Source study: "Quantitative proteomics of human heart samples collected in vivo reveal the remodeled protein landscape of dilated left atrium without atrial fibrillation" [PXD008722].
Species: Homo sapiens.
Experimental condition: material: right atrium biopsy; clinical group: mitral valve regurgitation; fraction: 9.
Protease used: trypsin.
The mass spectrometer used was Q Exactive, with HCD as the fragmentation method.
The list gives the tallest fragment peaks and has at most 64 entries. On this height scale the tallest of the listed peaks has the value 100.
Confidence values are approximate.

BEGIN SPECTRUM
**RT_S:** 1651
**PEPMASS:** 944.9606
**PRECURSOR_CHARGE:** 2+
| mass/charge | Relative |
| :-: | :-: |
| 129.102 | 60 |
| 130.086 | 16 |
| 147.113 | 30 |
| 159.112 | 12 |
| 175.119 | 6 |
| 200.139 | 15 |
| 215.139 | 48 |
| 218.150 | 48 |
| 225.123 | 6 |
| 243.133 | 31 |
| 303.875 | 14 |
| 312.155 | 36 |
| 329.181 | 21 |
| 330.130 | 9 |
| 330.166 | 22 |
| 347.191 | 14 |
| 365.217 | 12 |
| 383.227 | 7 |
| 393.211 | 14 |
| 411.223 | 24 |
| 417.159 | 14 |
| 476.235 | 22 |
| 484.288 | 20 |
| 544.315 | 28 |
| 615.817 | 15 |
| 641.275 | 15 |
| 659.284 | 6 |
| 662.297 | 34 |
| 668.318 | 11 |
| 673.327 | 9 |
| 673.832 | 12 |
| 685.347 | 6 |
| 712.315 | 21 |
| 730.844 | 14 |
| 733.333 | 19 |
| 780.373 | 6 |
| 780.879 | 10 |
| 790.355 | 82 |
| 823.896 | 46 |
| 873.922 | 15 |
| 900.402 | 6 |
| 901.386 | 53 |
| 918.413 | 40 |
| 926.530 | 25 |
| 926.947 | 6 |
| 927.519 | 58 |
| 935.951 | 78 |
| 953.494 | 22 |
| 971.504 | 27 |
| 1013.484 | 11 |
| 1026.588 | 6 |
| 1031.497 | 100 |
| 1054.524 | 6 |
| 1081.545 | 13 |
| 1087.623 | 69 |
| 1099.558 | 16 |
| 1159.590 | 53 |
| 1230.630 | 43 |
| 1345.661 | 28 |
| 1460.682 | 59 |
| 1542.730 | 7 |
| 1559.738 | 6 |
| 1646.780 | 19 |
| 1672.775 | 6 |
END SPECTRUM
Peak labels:
1031.497,y10
790.355,y8
935.951,p-H2O 2+
129.102,y1-H2O
1460.682,y14
901.386,y9-NH3
1159.590,y11
218.150,y2
215.139,a2
823.896,y16 2+
1230.630,y12
918.413,y9
312.155,b3-H2O
662.297,y6
243.133,b2
147.113,y1
1345.661,y13
971.504,b9
411.223,b4-H2O
953.494,b9-H2O
476.235,y4
330.166,b3
329.181,y3-H2O
712.315,b7-H2O
733.333,y7
1646.780,y16
130.086,y1-NH3
1099.558,b10
200.139,y2-H2O
615.817,y12 2+
641.275,b6-H2O
417.159,int(SVDD)
347.191,y3
730.844,y14 2+
1081.545,b10-H2O
673.832,y13 2+ isotope
1013.484,y10-H2O
780.879,y15 2+ isotope
673.327,y13 2+
330.130,int(VDD)
1542.730,b15
1559.738,y15
659.284,b6
225.123,b2-H2O
780.373,y15 2+
900.402,y9-H2O
Rank 1: ELSVDDAKLQGAGEEEAK
ID confidence: very strong, 99%
Other contenders: none in contention
Mods: none
Formula: C78H129N21O33
Calculated mass: 1887.9062 Da
Mass error: +0.3 ppm
Explained intensity: 80%
Cleavages seen: 15 of 17
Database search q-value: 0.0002
Taxon: Homo sapiens
Neutral mass: 1887.907 Da